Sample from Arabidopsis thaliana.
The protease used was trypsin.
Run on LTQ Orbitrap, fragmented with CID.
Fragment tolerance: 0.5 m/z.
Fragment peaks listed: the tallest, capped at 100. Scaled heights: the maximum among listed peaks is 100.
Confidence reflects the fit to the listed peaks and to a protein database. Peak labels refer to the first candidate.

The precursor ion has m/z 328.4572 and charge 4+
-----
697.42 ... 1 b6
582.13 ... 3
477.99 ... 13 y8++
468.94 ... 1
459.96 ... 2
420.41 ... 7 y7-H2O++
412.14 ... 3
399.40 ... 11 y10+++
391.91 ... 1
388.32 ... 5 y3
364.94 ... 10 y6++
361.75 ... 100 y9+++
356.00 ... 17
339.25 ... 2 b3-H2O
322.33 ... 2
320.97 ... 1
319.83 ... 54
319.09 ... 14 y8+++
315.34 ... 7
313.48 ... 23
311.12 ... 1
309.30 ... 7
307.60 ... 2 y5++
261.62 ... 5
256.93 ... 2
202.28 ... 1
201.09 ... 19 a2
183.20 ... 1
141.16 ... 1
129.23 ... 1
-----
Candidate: DLKPENILLKK [98%]
Modified residues: none
Molecular formula: C60H107N15O17
Theoretical neutral mass: 1309.7969 Da
Precursor mass error: +2.1 ppm
Explained intensity: 58%
Backbone bonds with an ion: 6 of 10
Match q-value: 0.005
Measured neutral mass: 1309.800 Da